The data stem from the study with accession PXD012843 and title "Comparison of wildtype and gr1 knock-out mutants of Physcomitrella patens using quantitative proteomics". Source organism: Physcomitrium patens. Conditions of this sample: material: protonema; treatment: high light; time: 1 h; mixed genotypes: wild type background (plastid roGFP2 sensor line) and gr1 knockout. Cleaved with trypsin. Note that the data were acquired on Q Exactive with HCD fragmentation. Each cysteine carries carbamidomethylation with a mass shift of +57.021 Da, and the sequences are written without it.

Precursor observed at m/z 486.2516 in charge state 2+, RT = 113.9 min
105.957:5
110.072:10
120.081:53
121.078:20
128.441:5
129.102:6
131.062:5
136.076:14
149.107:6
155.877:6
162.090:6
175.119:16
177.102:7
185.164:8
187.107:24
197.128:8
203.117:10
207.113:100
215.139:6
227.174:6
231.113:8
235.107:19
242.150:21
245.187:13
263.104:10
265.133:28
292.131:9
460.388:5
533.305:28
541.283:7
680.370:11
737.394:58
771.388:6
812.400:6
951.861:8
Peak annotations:
y1: 175.119
y5: 533.305
y6: 680.370
y7: 737.394
b2: 235.107
b3: 292.131
a2: 207.113
internal TL-H2O: 197.128
internal TL: 215.139
imm(F): 120.081
Sequences that fit:
1) SFGFSGTLR [high]
Molecular formula: C44H66N12O13
Calculated monoisotopic mass: 970.4872 Da
Intensity explained: 55%
Bonds covered: 4 of 8
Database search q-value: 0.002
Stretches of unproven order: S1-F2, S5-L8